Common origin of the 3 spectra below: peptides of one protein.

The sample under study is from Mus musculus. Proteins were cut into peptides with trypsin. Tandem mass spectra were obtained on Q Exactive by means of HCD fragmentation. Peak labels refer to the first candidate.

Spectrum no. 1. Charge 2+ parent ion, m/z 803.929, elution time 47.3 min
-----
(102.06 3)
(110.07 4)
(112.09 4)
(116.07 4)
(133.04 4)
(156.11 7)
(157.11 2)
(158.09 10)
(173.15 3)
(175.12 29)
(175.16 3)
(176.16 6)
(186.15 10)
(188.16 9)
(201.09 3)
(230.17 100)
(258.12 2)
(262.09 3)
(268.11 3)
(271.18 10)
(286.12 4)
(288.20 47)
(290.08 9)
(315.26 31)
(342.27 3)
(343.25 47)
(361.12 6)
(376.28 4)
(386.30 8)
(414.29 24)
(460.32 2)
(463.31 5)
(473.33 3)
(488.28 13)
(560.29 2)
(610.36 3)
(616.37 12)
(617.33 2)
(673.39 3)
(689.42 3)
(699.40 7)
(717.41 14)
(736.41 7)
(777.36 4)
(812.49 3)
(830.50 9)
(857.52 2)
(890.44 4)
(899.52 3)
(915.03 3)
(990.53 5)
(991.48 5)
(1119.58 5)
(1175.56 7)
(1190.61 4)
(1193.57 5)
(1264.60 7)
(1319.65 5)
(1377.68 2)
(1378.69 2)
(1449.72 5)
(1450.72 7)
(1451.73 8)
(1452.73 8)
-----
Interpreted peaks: 102.06 immonium E, 112.09 immonium R-NH3, 133.04 immonium C(cam), 157.11 y1-H2O, 158.09 y1-NH3, 175.12 y1, 201.09 int. EA, 230.17 cleaved tag, 262.09 int. C(+57.02)E-CO, 271.18 y2-NH3, 288.20 y2, 290.08 int. C(+57.02)E, 315.26 a1, 343.25 b1, 361.12 int. C(+57.02)EA, 386.30 a2, 414.29 b2, 488.28 y4, 616.37 b3, 617.33 y5, 689.42 a4, 699.40 b4-H2O, 717.41 b4, 777.36 y6, 812.49 b5-H2O, 830.50 b5, 890.44 y7, 990.53 b6, 1119.58 b7, 1175.56 y9-H2O, 1190.61 b8, 1193.57 y9, 1264.60 y10, 1319.65 b9
Candidate: (+229.16)-LAW(+15.99)TIC(+57.02)EAELR, probability 90%

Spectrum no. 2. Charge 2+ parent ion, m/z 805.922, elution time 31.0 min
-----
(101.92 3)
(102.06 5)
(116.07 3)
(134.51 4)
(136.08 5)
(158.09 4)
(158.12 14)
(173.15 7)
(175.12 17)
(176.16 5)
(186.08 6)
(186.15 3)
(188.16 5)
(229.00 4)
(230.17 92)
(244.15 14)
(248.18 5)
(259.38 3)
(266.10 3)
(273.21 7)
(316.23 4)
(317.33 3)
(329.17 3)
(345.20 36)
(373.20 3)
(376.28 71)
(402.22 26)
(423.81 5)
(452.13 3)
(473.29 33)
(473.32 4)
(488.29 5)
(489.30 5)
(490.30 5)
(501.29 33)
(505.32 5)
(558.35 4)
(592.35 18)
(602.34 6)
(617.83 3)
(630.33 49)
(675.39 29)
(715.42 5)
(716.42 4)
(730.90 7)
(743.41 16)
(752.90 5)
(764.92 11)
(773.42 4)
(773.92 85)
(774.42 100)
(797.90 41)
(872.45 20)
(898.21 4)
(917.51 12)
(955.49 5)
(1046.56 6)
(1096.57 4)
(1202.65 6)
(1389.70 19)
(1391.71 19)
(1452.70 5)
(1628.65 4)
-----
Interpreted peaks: 102.06 immonium E, 230.17 cleaved tag, 345.20 b1, 376.28 y1, 402.22 b2, 473.29 a3, 488.29 y2-NH3, 501.29 b3, 505.32 y2, 592.35 y3, 602.34 a4, 630.33 b4, 675.39 y4-CH4SO, 715.42 a5, 743.41 b5, 773.92 precursor-CH4SO²⁺, 774.42 precursor-CH4SO²⁺ isotope, 872.45 b6, 917.51 y6-CH4SO, 955.49 b7-CH4SO, 1046.56 y7-CH4SO, 1202.65 y9-CH4SO
Candidate: (+229.16)-N(+0.98)GVEIEM(+15.99)SEK(+229.16), probability 99%

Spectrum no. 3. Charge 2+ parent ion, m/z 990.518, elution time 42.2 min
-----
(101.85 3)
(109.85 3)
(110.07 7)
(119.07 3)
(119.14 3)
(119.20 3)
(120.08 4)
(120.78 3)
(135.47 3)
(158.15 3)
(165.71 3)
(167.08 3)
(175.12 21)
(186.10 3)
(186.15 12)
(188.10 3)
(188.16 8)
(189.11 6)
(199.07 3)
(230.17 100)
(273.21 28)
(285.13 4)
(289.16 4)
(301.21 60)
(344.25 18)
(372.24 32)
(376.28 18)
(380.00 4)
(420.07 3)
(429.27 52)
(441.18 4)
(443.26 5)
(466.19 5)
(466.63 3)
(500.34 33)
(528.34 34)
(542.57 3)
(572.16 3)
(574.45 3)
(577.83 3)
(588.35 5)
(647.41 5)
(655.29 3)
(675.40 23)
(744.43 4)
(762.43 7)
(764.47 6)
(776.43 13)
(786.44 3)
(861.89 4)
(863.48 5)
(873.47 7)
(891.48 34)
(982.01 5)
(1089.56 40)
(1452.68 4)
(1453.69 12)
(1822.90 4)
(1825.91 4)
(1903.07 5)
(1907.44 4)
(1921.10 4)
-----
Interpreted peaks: 120.08 immonium F, 175.12 y1, 230.17 cleaved tag, 273.21 a1, 301.21 b1, 344.25 a2, 372.24 b2, 429.27 b3, 443.26 y4-NH3, 500.34 a4, 528.34 b4, 588.35 y6, 647.41 a5, 675.40 b5, 744.43 b6-H2O, 762.43 b6, 776.43 y8, 863.48 a7, 873.47 b7-H2O, 891.48 b7, 982.01 precursor-NH3²⁺, 1089.56 y11
Candidate: (+229.16)-AAGVFSEPSESTGAITAR, probability 99%

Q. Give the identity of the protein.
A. Titin (Ttn, A2ASS6).